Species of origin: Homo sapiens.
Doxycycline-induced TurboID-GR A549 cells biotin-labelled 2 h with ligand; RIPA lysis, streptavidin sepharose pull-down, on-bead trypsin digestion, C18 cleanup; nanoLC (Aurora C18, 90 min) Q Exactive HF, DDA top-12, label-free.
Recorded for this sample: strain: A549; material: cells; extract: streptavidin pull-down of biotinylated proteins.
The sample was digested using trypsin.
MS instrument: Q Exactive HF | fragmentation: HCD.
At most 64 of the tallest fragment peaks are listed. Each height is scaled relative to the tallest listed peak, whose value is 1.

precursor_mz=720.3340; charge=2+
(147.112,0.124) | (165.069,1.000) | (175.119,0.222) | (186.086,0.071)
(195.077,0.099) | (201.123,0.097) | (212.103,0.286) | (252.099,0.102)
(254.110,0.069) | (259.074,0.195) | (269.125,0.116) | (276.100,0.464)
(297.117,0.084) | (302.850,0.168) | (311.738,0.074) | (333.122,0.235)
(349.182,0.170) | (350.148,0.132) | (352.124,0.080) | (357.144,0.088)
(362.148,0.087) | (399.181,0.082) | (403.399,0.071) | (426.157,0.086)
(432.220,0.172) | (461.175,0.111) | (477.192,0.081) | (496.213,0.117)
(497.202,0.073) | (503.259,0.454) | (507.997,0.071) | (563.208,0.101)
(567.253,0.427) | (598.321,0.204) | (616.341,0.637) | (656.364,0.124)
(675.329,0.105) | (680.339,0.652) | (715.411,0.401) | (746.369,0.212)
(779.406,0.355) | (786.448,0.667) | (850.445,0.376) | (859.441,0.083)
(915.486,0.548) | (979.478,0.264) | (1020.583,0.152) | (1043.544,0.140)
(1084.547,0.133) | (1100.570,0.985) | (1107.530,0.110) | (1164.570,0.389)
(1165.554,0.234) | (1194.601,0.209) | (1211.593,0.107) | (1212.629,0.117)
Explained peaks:
175.12: y1
349.18: y3
496.21: y4
567.25: y5
680.34: y6
779.41: y7
850.45: y8
979.48: y9
1107.53: y10
1164.57: y11
276.10: b2
333.12: b3
461.18: b4
432.22: y4-CH4SO
503.26: y5-CH4SO
616.34: y6-CH4SO
715.41: y7-CH4SO
786.45: y8-CH4SO
915.49: y9-CH4SO
1043.54: y10-CH4SO
1100.57: y11-CH4SO
212.10: b2-CH4SO
259.07: b2-NH3
269.13: b3-CH4SO
Possible identities:
- M(+15.99)QGQEAVLAM(+15.99)SSR [99%]
Modified residues: oxidation on M1 and oxidation on M10 | Chemical formula: C56H98N18O22S2 | Calculated mass: 1438.6544 Da | Precursor mass error: -0.7 ppm | Share of listed intensity explained: 65% | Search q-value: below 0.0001 | Species: Homo sapiens | Measured neutral mass: 1438.653 Da | Residues the ladder does not order: M1-Q2